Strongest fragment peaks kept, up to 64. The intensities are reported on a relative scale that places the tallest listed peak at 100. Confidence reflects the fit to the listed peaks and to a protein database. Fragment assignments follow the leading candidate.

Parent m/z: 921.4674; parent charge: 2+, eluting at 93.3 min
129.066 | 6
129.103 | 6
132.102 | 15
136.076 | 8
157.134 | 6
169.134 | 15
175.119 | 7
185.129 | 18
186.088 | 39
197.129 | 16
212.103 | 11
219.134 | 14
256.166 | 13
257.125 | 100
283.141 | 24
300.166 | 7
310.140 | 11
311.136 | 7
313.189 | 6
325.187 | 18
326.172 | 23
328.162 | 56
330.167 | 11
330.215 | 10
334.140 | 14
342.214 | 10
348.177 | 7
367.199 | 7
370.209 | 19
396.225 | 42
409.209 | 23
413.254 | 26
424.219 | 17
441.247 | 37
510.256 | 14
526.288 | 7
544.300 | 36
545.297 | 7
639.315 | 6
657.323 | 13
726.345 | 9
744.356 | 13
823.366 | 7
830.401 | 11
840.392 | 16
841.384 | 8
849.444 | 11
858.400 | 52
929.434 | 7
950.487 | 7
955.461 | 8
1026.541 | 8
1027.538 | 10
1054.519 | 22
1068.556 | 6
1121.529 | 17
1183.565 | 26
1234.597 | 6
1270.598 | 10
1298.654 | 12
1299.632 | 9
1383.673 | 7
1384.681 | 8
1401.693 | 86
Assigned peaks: y1 = 132.102; b2 = 186.088; y2 = 219.134; int ALA = 256.166; b3 = 257.125; int PPD = 310.140; int QAL = 313.189; int PVE = 326.172; y3-H2O = 330.167; a4 = 342.214; y3 = 348.177; b4 = 370.209; int PPDV = 409.209; a5 = 413.254; b5-NH3 = 424.219; b5 = 441.247; int PPDVT = 510.256; y5-H2O = 526.288; y5 = 544.300; int PPDVTF = 657.323; b9 = 849.444; y13-H2O = 1383.673; y13-H2O 13C = 1384.681; y13 = 1401.693
Assignment: GQALAPPDVTFSNPVESL, probability 0.99
PTMs: none
Formula: C82H128N20O28
Calculated mass: 1840.9207 Da
Precursor error: -0.2 ppm
Explained intensity: 50%
Source protein: Geranylgeranyl diphosphate reductase, chloroplastic (GGR, D7FRX5)
Residues: 454-471
Taxon: Ectocarpus siliculosus
Measured neutral mass: 1840.920 Da
Termini: one end was not made by the enzyme
Order not fixed by the main ion series: G1-Q2, P6-V9, T10-N13, P14-V15

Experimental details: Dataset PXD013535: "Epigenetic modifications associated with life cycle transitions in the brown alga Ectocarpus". Sample source (organism): Ectocarpus siliculosus. enzyme=trypsin. MS instrument: Q Exactive HF-X | fragmentation: HCD.